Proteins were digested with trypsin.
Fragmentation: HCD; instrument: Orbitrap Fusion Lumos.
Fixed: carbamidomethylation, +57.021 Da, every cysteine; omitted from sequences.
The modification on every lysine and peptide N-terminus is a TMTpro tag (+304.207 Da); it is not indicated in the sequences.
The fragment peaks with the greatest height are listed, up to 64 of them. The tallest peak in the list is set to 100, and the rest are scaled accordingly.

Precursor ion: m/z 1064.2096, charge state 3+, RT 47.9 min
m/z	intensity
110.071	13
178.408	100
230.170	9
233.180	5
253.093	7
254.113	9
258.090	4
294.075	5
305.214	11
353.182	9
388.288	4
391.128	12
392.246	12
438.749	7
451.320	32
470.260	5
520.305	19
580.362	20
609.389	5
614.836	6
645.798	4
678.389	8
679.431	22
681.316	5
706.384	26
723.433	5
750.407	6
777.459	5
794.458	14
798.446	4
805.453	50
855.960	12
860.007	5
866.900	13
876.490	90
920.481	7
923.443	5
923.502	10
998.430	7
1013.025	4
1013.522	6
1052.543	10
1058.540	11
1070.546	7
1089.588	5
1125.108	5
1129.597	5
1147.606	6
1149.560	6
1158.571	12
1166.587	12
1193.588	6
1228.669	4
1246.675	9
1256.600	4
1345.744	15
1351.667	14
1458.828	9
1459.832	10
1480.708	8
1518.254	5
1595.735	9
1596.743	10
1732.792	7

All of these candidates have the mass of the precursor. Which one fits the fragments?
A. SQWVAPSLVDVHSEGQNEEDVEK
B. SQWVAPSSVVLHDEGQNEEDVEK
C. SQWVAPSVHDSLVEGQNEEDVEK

B, namely SQWVAPSSVVLHDEGQNEEDVEK.

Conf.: almost certain
Peak annotations: 110.07 -> immonium H | 253.09 -> int HD | 305.21 -> cleaved tag | 392.25 -> b1 | 451.32 -> y1 | 470.26 -> int PSSVV | 520.31 -> b2 | 580.36 -> y2 | 678.39 -> a3 | 679.43 -> y3 | 706.38 -> b3 | 777.46 -> a4 | 794.46 -> y4 | 798.45 -> b12++ | 805.45 -> b4 | 855.96 -> b13++ | 866.90 -> y12++ | 876.49 -> b5 | 920.48 -> b14++ | 923.44 -> y13++ | 923.50 -> y5 | 1013.03 -> b16++ | 1013.52 -> b16++ iso1 | 1052.54 -> y6 | 1058.54 -> p-NH3+++ | 1129.60 -> b8-H2O | 1147.61 -> b8 | 1149.56 -> y7-NH3 | 1166.59 -> y7 | 1193.59 -> y19++ | 1228.67 -> b9-H2O | 1246.68 -> b9 | 1256.60 -> b20++ | 1345.74 -> b10 | 1351.67 -> y9 | 1458.83 -> b11 | 1459.83 -> b11 iso1 | 1480.71 -> y10 | 1595.74 -> y11 | 1596.74 -> y11 iso1 | 1732.79 -> y12